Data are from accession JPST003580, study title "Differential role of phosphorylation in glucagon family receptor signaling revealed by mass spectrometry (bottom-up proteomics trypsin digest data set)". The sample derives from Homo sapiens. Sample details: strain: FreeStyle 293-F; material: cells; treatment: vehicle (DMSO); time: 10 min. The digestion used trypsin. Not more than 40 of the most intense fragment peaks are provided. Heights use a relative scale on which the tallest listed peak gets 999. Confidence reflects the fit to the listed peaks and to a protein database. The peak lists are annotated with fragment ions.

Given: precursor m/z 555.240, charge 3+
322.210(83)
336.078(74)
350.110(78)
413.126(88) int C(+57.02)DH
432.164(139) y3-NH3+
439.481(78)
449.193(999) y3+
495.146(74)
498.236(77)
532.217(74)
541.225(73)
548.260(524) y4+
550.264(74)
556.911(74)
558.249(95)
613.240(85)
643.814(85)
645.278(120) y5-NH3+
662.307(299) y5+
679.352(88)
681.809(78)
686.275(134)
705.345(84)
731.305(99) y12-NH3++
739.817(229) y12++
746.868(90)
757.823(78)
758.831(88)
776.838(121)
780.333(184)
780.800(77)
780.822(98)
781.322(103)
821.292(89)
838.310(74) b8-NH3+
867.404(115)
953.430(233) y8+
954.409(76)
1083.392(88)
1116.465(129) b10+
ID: NAC(+57.02)DHLSGFNVC(+57.02)NR, strong, 90%
Modifications: carbamidomethylation on C3 and carbamidomethylation on C12 | Monoisotopic mass: 1662.6991 Da | Share of listed intensity explained: 53% | From protein: Splicing factor 3B subunit 6 (SF3B6, Q9Y3B4) | Position in protein: 72-85 | Taxon: Homo sapiens | Residues the ladder does not order: N1-A2, C3-L6, S7-F9, C12-R14